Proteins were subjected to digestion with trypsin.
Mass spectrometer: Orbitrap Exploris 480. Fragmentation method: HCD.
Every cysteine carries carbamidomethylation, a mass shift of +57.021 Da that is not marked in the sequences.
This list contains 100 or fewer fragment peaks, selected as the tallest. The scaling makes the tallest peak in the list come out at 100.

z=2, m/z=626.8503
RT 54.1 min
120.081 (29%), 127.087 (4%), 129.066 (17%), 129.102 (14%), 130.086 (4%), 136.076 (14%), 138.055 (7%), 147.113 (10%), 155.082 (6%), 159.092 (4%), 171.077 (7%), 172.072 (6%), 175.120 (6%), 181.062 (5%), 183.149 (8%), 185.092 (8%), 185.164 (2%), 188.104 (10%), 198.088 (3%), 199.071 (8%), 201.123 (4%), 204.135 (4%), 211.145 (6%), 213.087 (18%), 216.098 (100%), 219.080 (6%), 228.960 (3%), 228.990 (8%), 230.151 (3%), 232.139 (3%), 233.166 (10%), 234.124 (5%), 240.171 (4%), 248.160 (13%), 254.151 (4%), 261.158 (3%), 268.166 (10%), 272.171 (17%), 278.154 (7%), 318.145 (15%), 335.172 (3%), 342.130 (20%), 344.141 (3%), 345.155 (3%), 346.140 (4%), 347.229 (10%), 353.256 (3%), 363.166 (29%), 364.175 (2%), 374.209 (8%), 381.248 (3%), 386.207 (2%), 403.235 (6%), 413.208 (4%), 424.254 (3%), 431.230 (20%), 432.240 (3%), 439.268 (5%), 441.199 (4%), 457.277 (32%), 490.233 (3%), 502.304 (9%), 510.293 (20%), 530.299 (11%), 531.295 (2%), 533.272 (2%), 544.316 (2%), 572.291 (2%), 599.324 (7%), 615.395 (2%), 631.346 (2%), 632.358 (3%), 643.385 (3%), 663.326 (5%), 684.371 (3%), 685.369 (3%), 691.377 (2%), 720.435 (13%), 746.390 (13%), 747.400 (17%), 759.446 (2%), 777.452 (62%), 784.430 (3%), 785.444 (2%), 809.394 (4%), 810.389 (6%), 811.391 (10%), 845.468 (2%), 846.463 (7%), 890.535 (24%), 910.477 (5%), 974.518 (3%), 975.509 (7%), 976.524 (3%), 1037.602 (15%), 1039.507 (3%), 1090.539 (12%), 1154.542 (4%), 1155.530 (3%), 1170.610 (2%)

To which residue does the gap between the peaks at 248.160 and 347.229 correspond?
The interval measures 99.069 and matches valine (V), residue mass 99.068.

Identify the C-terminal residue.
Residue: lysine (K).

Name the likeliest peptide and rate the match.
1. TNFLGPIYVTK: 0.99

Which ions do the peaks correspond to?
216.10: b2
777.45: y7
120.08: imm(F)
363.17: b3
890.54: y8
431.23: int GPIY
510.29: y4
1037.60: y9
129.10: y1-H2O
136.08: imm(Y)
248.16: y2
720.44: y6
147.11: y1
233.17: int FL-CO
188.10: a2
268.17: int LGP
347.23: y3
199.07: b2-NH3
183.15: int PI-CO
374.21: int PIY
211.15: int PI
155.08: int GP
201.12: int VT
130.09: y1-NH3
346.14: b3-NH3
127.09: int GP-CO
345.16: b3-H2O
335.17: a3
230.15: y2-H2O
381.25: int LGPI
198.09: b2-H2O
261.16: int FL
759.45: y7-H2O
533.27: b5

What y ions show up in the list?
y1, y2, y3, y4, y6, y7, y8 and y9.